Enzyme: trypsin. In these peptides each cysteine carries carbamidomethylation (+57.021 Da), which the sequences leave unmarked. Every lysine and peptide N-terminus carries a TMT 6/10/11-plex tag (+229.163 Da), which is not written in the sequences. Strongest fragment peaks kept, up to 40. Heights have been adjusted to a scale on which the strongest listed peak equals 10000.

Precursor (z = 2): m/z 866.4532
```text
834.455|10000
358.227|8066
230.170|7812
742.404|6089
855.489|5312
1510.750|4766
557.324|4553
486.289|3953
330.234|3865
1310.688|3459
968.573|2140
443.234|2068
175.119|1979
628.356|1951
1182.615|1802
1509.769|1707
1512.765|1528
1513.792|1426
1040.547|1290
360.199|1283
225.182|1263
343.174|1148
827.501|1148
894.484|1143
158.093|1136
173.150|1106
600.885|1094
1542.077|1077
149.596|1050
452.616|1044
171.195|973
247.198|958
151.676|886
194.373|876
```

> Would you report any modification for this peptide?
Yes. Mods: oxidation on M10.

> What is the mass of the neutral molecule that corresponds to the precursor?
The neutral mass is 1730.892 Da, from (m/z − 1.00728) × 2.

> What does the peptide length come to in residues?
Residues: 13.

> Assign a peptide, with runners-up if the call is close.
QQAANLIQEM(ox)GQR, very high, 99%

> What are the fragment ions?
y1-NH3 158.093; y1 175.119; tag ion 230.170; a1 330.234; y3-NH3 343.174; b1 358.227; y3 360.199; y4-CH4SO 443.234; b2 486.289; b3 557.324; b4 628.356; b5 742.404; precursor-CH4SO²⁺ 834.455; b6 855.489; b7 968.573; y9-CH4SO 1040.547; y11-CH4SO 1182.615; y12-CH4SO 1310.688

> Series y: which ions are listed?
y1 and y3.

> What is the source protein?
Cyclin-T2 (CCNT2, O60583), residues 38 to 50.

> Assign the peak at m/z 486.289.
The peak at m/z 486.289 is the ion b2, which here means the first 2 residues (QQ), charge 1+.

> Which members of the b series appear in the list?
b1, b2, b3, b4, b5, b6 and b7.